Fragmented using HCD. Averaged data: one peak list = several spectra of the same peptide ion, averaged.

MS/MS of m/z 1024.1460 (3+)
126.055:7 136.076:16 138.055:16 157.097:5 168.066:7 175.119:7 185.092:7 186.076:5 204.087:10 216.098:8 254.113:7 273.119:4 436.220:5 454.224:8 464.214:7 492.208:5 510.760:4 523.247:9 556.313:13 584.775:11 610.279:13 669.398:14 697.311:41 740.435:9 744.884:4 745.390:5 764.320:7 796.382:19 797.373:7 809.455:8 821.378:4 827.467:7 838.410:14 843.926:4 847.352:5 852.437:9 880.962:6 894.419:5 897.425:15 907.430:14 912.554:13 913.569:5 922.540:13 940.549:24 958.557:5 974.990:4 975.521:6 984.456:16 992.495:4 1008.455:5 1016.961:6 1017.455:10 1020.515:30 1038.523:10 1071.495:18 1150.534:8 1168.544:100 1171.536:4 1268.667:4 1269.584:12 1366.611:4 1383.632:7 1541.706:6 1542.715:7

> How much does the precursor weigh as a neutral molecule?
The expression (m/z − 1.00728) × 3 evaluates to 3069.416 Da.

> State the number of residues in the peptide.
Number of residues: 28.

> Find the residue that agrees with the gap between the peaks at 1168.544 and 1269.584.
The two peaks differ by 101.040; this matches threonine (T), residue mass 101.048.

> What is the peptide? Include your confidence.
[iTRAQ4plex]-RWS[Phospho]LASLPSSGYGTNTPSSTVSSSSSSR
Match confidence: high

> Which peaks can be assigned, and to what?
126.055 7 ?
136.076 16 immonium Y
138.055 16 ?
157.097 5 internal PS-CO
168.066 7 ?
175.119 7 y1
185.092 7 internal PS
186.076 5 ?
204.087 10 ?
216.098 8 internal TN
254.113 7 ?
273.119 4 internal GTN
436.220 5 y4
454.224 8 b6-H2O++
464.214 7 ?
492.208 5 internal PSSGY
510.760 4 b7-H2O++
523.247 9 y5
556.313 13 b3-H3PO4
584.775 11 y12++
610.279 13 y6
669.398 14 b4-H3PO4
697.311 41 y7
740.435 9 b5-H3PO4
744.884 4 b13-H3PO4++
745.390 5 b13-H3PO4++ iso1
764.320 7 ?
796.382 19 y8
797.373 7 y8 iso1
809.455 8 ?
821.378 4 b5-NH3
827.467 7 b6-H3PO4
838.410 14 b5
843.926 4 ?
847.352 5 ?
852.437 9 b15-H3PO4++
880.962 6 ?
894.419 5 ?
897.425 15 y9
907.430 14 b6-H2O
912.554 13 ?
913.569 5 ?
922.540 13 ?
940.549 24 b7-H3PO4
958.557 5 ?
974.990 4 ?
975.521 6 ?
984.456 16 y10
992.495 4 ?
1008.455 5 y21-NH3++
1016.961 6 y21++
1017.455 10 y21++ iso1
1020.515 30 b7-H2O
1038.523 10 b7
1071.495 18 y11
1150.534 8 y12-H2O
1168.544 100 y12
1171.536 4 ?
1268.667 4 ?
1269.584 12 y13
1366.611 4 ?
1383.632 7 y14
1541.706 6 y16
1542.715 7 y16 iso1

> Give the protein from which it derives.
Microtubule-associated serine/threonine-protein kinase 3 (Mast3, Q3U214), residues 105 to 132.

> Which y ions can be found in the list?
y1, y4, y5, y6, y7, y8, y9, y10, y11, y12, y13, y14, y16 and y21.

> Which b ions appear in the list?
b5 and b7.